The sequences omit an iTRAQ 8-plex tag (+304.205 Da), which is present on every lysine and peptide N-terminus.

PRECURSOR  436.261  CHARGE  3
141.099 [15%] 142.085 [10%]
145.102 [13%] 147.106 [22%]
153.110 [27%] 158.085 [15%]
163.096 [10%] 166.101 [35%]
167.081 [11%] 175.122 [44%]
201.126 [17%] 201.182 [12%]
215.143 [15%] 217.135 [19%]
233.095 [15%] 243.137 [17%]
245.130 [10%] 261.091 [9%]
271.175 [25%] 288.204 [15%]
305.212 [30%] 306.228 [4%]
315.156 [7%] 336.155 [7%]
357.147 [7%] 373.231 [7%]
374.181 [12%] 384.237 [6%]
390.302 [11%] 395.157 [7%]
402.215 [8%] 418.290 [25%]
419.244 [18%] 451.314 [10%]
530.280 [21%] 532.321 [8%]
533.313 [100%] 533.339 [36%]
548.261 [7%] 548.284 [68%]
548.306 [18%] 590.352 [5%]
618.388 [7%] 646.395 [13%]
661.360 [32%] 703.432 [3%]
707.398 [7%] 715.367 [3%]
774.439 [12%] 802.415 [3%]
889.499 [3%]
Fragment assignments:
175.12 y1 +R
288.20 y2 +I
419.24 y3 +M
548.28 y4 +E
661.36 y5 +L
774.44 y6 +L
889.50 y7 +D
418.29 b1 +L
533.31 b2 +D
271.18 y2-NH3
402.22 y3-NH3
530.28 y4-H2O
390.30 a1
217.14 int(MI-CO)
233.10 int(EM-CO)
245.13 int(MI)
261.09 int(EM)
305.21 intact tag
Candidates:
1. LDLLEMIR, 0.99
Modified residues: only the fixed ones
Formula: C51[13C]7H103N14[15N]O16S
Cleavages seen: 7 of 7
Protein's organism: Thermococcus eurythermalis

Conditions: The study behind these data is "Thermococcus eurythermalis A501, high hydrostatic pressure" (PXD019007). Source species: Thermococcus eurythermalis. Sample conditions: strain: A501; material: cells; medium: Thermococcales rich medium; genome: CP008887-CP008888. Proteins were cut into peptides with trypsin. Acquisition was done on TripleTOF 5600.